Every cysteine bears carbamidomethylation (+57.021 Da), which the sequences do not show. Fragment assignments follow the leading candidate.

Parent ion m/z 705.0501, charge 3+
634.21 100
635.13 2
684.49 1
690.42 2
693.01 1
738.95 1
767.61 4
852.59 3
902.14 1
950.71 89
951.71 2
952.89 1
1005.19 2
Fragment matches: y14++ (767.61); y16++ (852.59); y18++ (950.71); y18+++ (634.21)
Suggested sequence: NVPVGLGMPVFDKLEADLAK
Estimated probability: 90%
Chemical formula: C96H157N23O28S
Calculated monoisotopic mass: 2112.1289 Da
Precursor mass error: -0.2 ppm
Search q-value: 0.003
Source protein: Chorismate synthase (aroC, B1XIM6)
Protein positions: 217-236
Order taken from the database: N1-V2, P3-V4, G5-L6, G7-K20

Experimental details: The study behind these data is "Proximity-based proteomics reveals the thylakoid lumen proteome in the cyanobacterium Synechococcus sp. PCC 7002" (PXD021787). Species in the dataset: Synechococcus sp. and Picosynechococcus sp. PCC 7002. Recorded for this sample: strain: PCC 7002; material: cells; medium: A+ medium, 37 °C, continuous light; treatment: biotin-phenol 2.5 mM 30 min then H2O2 10 mM 1 min (APEX2 labelling); extract: streptavidin enrichment of biotinylated proteins, on-bead trypsin digest. The digest was prepared with trypsin. The mass spectrometer used for acquisition was Q Exactive HF-X. Fragment tolerance: 0.5 m/z.